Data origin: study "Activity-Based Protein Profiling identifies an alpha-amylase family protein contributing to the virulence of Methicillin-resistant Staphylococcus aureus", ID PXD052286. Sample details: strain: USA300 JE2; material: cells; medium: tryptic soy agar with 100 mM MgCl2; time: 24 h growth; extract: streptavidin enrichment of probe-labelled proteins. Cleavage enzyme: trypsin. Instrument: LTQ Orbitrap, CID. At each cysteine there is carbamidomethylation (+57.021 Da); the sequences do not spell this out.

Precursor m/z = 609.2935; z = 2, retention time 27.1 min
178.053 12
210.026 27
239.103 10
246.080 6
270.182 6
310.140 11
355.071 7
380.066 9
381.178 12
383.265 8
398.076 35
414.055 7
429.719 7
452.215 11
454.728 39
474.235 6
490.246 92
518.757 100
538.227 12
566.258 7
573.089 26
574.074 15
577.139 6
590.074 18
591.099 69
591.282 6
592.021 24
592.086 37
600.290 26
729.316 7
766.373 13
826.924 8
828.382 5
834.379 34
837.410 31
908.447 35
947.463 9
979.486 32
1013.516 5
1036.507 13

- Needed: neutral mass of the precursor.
  Taking the proton mass 1.00728 off the m/z and then multiplying by 2 gives 1216.572 Da.

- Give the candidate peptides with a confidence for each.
  HEEVASLAAAGY
Match probability: 0.99

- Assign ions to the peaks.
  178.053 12 none
210.026 27 none
239.103 10 y2
246.080 6 none
270.182 6 none
310.140 11 y3
355.071 7 none
380.066 9 none
381.178 12 y4
383.265 8 none
398.076 35 none
414.055 7 none
429.719 7 none
452.215 11 y5
454.728 39 b9^2
474.235 6 none
490.246 92 b10^2
518.757 100 b11^2
538.227 12 none
566.258 7 b5
573.089 26 none
574.074 15 none
577.139 6 none
590.074 18 none
591.099 69 none
591.282 6 none
592.021 24 none
592.086 37 none
600.290 26 precursor-H2O^2
729.316 7 none
766.373 13 b7
826.924 8 none
828.382 5 none
834.379 34 none
837.410 31 b8
908.447 35 b9
947.463 9 none
979.486 32 b10
1013.516 5 none
1036.507 13 b11

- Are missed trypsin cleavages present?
  No, none.

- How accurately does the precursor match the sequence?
  Using the theoretical m/z of 609.2935, one obtains an error of 0.0 ppm.

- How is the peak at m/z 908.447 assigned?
  You are looking at b9 at m/z 908.447, which corresponds to the first 9 residues (HEEVASLAA), charge 1+.